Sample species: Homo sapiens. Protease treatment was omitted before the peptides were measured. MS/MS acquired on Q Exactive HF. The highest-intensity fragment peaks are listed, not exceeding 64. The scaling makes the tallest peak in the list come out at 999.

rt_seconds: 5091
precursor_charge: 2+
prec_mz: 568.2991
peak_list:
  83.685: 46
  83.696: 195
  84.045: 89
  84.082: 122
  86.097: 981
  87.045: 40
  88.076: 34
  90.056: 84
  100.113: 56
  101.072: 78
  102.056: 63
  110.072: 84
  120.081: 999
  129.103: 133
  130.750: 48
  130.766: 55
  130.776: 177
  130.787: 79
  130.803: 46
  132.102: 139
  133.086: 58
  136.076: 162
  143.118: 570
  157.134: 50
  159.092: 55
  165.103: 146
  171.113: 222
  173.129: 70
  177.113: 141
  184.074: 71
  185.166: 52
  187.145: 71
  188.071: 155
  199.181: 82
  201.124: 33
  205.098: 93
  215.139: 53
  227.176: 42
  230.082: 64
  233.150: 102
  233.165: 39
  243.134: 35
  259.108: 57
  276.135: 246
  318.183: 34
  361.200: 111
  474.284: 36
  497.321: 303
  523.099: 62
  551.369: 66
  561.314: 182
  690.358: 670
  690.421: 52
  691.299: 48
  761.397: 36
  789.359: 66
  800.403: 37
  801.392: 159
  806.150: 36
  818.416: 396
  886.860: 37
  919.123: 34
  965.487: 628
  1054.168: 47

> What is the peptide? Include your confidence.
  AVFQESIRW [0.99]

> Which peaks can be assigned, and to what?
imm(E-H2O) at 84.05 | imm(L/I) at 86.10 | imm(Q) at 101.07 | imm(E) at 102.06 | imm(F) at 120.08 | a(2) at 143.12 | imm(W) at 159.09 | b(2) at 171.11 | int. SI-CO at 173.13 | int. SI at 201.12 | y(1) at 205.10 | int. FQ at 276.14 | b(3) at 318.18 | y(2) at 361.20 | y(3) at 474.28 | y(4) at 561.31 | y(5) at 690.36 | y(6)-H2O at 800.40 | y(6)-NH3 at 801.39 | y(6) at 818.42 | y(7) at 965.49

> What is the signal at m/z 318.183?
m/z 318.183 represents b(3), namely the first 3 residues (AVF), charge 1+.